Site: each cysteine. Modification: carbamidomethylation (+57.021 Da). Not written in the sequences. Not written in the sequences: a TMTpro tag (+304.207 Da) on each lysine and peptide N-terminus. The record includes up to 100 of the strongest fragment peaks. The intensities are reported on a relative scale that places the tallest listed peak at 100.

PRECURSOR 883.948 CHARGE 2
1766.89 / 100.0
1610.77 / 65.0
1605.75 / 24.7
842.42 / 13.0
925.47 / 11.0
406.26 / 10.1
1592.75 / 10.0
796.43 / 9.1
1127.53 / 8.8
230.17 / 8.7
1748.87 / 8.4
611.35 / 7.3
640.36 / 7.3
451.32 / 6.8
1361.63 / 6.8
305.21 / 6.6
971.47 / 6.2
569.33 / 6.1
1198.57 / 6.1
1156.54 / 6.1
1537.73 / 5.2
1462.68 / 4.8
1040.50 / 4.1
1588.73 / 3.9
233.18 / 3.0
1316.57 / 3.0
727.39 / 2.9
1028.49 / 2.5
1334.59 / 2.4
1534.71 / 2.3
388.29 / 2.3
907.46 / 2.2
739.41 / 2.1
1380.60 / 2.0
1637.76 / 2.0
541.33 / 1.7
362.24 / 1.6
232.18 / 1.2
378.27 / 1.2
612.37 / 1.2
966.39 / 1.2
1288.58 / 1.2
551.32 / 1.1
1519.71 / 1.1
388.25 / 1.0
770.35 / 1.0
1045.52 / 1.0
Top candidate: TYASDEGQCK
Est. probability: 99%
PTMs: only the fixed ones
Formula: C62[13C]14H121N15[15N]4O26S
Calculated monoisotopic mass: 1765.8802 Da
Share of listed intensity explained: 61%
Bond coverage: 9 of 9
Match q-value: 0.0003
Source protein: Titin (TTN, A0A9F5I8Y1)
Residues: 2486-2495
Residues whose order the peaks leave open: none
Ions assigned:
451.32,y1
611.35,y2
739.41,y3
796.43,y4
925.47,y5
1040.50,y6
1127.53,y7
1198.57,y8
1361.63,y9
406.26,b1
569.33,b2
640.36,b3
727.39,b4
842.42,b5
971.47,b6
1028.49,b7
1156.54,b8
1316.57,b9
907.46,y5-H2O
551.32,b2-H2O
378.27,a1
541.33,a2
612.37,a3
1288.58,a9
1766.89,precursor
305.21,cleaved tag

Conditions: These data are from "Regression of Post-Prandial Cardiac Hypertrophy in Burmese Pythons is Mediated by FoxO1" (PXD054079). The specimen is from Python bivittatus. Sample details: material: heart ventricle tissue; mixed: pooled feeding timepoints (TMT multiplex). Proteins were cut into peptides with trypsin. Spectra from Q Exactive HF-X. Fragment m/z values are singly charged equivalents where a charge could be assigned, and as recorded otherwise.